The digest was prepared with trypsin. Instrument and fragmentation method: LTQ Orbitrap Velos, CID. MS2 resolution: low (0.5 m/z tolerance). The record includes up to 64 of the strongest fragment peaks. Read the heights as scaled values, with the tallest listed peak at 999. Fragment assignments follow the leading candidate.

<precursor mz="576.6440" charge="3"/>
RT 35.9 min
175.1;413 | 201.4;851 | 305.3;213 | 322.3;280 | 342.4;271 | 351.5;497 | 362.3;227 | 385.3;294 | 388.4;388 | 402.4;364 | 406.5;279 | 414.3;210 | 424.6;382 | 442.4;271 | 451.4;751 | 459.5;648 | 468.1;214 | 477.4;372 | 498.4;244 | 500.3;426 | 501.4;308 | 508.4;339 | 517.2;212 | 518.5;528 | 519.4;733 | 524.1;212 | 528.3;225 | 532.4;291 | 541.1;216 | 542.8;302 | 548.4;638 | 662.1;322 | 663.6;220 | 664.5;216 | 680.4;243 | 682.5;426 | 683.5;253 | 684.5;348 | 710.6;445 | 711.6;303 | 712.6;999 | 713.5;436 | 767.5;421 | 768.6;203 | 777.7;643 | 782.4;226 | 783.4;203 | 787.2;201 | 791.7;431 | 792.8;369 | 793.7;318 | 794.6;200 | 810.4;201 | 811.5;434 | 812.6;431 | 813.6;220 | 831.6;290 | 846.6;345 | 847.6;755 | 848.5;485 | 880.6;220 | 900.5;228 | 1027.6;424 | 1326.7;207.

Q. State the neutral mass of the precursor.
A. It comes to 1726.910 Da, via (m/z − 1.00728) × 3.

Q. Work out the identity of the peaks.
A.
| m/z | ion |
|---|---|
| 175.1 | y1 +R |
| 402.4 | y3 +AR |
| 351.5 | y6++ +LAD |
| 459.5 | y8++ +SE |
| 524.1 | y9++ +E |
| 662.1 | y11++ +LY |
| 519.4 | b2 +[+304.2054]-TL |
| 682.5 | b3 +Y |
| 811.5 | b4 +E |
| 1027.6 | b6 +SE |
| 1326.7 | b9 +LAD |
| 777.7 | b11++ +AR |
| 385.3 | y3-NH3 |
| 342.4 | y6-H2O++ |
| 900.5 | y8-NH3 |

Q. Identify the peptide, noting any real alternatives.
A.
1. [+304.2054]-TLYESELADARR	99%

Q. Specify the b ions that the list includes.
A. b2, b3, b4, b6, b9 and b11.